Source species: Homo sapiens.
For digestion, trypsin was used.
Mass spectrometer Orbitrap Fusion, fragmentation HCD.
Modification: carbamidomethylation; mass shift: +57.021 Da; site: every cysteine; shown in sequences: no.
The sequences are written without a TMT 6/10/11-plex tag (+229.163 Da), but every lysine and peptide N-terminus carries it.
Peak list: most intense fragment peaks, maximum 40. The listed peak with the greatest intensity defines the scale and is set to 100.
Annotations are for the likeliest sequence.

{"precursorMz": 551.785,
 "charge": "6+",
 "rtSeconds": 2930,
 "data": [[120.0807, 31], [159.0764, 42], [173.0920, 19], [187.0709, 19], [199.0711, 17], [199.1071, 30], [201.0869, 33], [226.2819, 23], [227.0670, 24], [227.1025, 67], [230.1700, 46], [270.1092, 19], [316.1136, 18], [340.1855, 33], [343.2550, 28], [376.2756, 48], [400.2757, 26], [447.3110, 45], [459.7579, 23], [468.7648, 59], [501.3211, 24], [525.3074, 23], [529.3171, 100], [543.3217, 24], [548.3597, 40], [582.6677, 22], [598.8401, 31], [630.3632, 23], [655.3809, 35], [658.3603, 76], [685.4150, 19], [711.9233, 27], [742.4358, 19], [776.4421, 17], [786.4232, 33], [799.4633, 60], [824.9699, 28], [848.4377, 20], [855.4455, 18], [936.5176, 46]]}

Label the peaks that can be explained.
376.2756 (y1), 447.3110 (y2), 548.3597 (y3), 685.4150 (y4), 742.4358 (y5), 799.4633 (y6), 936.5176 (y7), 468.7648 (y7++), 525.3074 (y8++), 598.8401 (y9++), 655.3809 (y10++), 711.9233 (y11++), 776.4421 (y12++), 824.9699 (y13++), 582.6677 (y14+++), 343.2550 (b1), 400.2757 (b2), 529.3171 (b3), 658.3603 (b4), 786.4232 (b5), 459.7579 (y7-H2O++), 855.4455 (b6-H2O), 501.3211 (a3), 630.3632 (a4), 159.0764 (internal SA), 173.0920 (internal TA), 187.0709 (internal GE), 199.1071 (internal PE-CO), 201.0869 (internal AE), 227.1025 (internal PE), 270.1092 (internal DGP), 316.1136 (internal GEE), 340.1855 (internal PEL), 120.0807 (immonium F), 230.1700 (tag ion)

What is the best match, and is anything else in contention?
IGEEQSAEDAEDGPPELLFIHGGHTAK
Match probability: 0.99
Lower-ranked matches: -

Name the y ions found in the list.
y1, y2, y3, y4, y5, y6, y7, y8, y9, y10, y11, y12, y13 and y14.